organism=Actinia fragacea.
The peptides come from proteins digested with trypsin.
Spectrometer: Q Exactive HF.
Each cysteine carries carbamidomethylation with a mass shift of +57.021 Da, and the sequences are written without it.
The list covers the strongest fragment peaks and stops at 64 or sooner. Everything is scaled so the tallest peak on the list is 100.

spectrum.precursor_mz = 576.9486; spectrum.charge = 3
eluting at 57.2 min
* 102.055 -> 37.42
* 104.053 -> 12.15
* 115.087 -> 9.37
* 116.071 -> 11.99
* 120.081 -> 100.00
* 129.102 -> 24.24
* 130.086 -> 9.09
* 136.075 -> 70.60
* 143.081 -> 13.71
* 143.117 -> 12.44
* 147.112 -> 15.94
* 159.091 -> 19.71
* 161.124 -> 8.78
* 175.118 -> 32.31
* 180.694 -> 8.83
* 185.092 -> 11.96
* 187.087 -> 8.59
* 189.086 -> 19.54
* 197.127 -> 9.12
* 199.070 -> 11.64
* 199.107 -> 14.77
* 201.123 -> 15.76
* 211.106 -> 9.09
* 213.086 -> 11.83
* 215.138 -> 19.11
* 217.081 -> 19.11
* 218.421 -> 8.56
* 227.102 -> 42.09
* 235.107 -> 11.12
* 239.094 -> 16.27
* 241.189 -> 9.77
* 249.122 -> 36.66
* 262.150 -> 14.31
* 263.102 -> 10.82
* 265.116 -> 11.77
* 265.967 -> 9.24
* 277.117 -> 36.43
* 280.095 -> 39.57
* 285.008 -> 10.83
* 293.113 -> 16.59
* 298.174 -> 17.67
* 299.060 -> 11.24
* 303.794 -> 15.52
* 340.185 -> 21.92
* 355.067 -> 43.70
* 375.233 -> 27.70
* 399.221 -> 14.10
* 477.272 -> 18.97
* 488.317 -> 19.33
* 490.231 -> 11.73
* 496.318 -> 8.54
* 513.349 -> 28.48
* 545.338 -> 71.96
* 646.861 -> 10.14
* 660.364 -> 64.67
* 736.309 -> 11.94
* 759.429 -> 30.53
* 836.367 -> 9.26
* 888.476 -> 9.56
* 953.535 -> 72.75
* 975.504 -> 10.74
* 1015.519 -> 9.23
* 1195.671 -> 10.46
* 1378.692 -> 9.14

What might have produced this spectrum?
{"STYESSVSEVDGLLSR": "99%"}

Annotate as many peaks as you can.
{"102.055": "immonium E", "136.075": "immonium Y", "175.118": "y1+", "189.086": "b2+", "262.150": "y2+", "375.233": "y3+", "399.221": "internal DGLL", "488.317": "y4+", "545.338": "y5+", "660.364": "y6+", "736.309": "b7-H2O+", "759.429": "y7+", "888.476": "y8+", "975.504": "y9+"}